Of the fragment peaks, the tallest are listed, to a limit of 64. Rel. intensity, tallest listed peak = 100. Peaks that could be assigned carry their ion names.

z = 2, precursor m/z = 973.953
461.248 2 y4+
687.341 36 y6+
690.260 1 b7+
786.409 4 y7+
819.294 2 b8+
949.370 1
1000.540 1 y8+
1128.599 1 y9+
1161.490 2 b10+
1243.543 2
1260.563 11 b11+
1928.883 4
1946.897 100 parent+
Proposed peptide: ATEEDGSEQK[hydroxyisobutyryl]VPEATNR
Confidence: toss-up, 40%
Other contenders: another sequence or form (toss-up, 60%)

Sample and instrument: Sample from Mus musculus. Kidney tissue ground in liquid nitrogen and lysed in 8 M urea with deacetylase inhibitors (NAM, TSA). Proteins reduced with DTT, alkylated with iodoacetamide and digested with trypsin. Lactyl-lysine peptides enriched, analysed by LC-MS/MS on a timsTOF Pro. Sample conditions: material: kidney. Enzymatic digestion was performed using trypsin. Instrument used: timsTOF Pro. Fragment m/z values are singly charged equivalents where a charge could be assigned, and as recorded otherwise.